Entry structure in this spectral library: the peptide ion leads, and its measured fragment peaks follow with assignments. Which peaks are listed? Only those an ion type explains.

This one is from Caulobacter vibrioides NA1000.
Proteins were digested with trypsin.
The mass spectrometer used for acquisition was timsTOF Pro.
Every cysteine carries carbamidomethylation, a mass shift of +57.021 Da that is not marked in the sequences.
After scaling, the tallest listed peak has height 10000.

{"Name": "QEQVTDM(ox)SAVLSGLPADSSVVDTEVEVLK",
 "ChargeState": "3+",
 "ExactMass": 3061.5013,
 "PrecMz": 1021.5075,
 "peakList": [[284.12, 955, "internal-PAD"], [371.16, 903, "internal-PADS"], [485.23, 1448, "b4"], [488.31, 1100, "y4"], [587.38, 370, "y5"], [716.42, 770, "y6"], [831.32, 782, "b7-NH3"], [879.48, 556, "y17(2+)"], [922.99, 608, "y18(2+)"], [932.49, 1934, "y8"], [988.40, 428, "b9-H2O"], [1006.41, 3086, "b9"], [1031.55, 1511, "y9"], [1088.45, 486, "b10-NH3"], [1105.48, 6631, "b10"], [1130.63, 1100, "y10"], [1217.67, 452, "y11"], [1344.61, 6016, "b13-H2O"], [1362.64, 567, "b13"], [1458.73, 1181, "y28-H2O(2+)"], [1475.70, 2050, "b14"], [1587.82, 10000, "y15"]]}
Conf.: confident, 99%